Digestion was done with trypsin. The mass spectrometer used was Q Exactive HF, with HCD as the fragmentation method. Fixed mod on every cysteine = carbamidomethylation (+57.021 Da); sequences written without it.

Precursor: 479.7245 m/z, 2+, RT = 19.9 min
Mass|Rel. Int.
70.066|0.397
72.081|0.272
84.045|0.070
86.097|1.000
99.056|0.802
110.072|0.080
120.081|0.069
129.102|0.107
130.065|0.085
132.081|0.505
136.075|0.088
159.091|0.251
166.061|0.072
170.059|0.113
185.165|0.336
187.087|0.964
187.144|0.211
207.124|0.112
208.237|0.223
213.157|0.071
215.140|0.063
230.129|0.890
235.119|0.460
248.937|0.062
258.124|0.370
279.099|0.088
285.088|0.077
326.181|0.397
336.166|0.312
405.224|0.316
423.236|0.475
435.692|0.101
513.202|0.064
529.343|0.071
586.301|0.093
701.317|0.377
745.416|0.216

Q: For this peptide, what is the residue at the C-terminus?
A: L/I (leucine or isoleucine).

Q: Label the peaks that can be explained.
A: 326.181 y3, 423.236 y4, 586.301 y5, 701.317 y6, 258.124 b2, 405.224 y4-18, 230.129 a2, 207.124 int PH-28, 235.119 int PH, 279.099 int DY, 70.066 imm(P), 86.097 imm(L/I), 110.072 imm(H), 136.075 imm(Y), 159.091 imm(W)

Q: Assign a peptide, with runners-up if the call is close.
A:
1. AWDYPHGL: almost certain, 98%

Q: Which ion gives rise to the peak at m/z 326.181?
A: The ion at m/z 326.181 is y3, corresponding to the last 3 residues (HGL), charge 1+.